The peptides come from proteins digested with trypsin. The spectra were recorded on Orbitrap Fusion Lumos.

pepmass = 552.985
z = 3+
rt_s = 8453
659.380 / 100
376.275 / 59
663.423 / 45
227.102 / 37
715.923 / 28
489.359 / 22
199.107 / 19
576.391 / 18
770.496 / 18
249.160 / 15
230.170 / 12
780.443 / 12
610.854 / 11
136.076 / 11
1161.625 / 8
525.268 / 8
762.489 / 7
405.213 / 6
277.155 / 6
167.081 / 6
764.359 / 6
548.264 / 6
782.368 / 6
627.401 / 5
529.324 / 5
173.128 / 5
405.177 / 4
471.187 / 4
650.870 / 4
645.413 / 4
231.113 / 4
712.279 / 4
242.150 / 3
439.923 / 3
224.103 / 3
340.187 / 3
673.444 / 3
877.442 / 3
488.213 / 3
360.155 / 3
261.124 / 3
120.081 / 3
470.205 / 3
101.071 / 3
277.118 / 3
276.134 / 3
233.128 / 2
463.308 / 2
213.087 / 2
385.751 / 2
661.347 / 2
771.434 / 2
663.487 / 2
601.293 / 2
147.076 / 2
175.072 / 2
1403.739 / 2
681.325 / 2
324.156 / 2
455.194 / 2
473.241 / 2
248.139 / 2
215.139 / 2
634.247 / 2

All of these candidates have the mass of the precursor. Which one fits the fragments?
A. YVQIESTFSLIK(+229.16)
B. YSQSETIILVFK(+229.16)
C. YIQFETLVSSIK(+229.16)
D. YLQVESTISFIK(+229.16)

Best fit: C

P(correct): 0.99
Fragment assignments: imm. Q (101.071) | imm. F (120.081) | imm. Y (136.076) | whole tag (230.170) | a2 (249.160) | b2 (277.155) | y1 (376.275) | internal QFE (405.177) | b3 (405.213) | y2 (489.359) | y3 (576.391) | y4-H2O (645.413) | y4 (663.423) | b5 (681.325) | y5 (762.489) | b6-H2O (764.359) | b6 (782.368) | b7-H2O (877.442)